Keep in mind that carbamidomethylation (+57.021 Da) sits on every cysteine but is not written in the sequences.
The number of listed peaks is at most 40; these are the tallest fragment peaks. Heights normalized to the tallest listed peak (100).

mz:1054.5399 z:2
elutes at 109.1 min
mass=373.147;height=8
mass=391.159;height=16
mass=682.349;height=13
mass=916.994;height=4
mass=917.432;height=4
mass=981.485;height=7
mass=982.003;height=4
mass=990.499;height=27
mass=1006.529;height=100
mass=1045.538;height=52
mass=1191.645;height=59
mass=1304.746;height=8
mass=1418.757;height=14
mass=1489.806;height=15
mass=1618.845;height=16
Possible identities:
* EFNVEANIGKPQVSYREK - very high, 99%
Modifications: none | Chemical formula: C93H146N26O30 | Monoisotopic mass: 2107.0698 Da | Error: -2.2 ppm | Share of listed intensity explained: 88% | Bonds covered: 8 of 17 | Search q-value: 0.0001 | Taxon: Pseudomonas putida | Measured neutral mass: 2107.065 Da
Fragment ions: 373.147: b(3)-H2O, 391.159: b(3), 682.349: y(5), 917.432: b(8), 981.485: b(17)++, 1006.529: y(8), 1045.538: precursor-H2O++, 1191.645: y(10), 1418.757: y(12), 1489.806: y(13), 1618.845: y(14)

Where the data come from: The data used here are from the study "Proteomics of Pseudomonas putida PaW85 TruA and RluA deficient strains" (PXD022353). The specimen is from Pseudomonas putida KT2440. The sample: strain: PaW85 (KT2440 isogenic); material: whole cells; genotype: wild type; medium: M9 glucose + casamino acids; time: mid-log phase. Digestion protease: trypsin. Analysis was carried out on LTQ Orbitrap XL.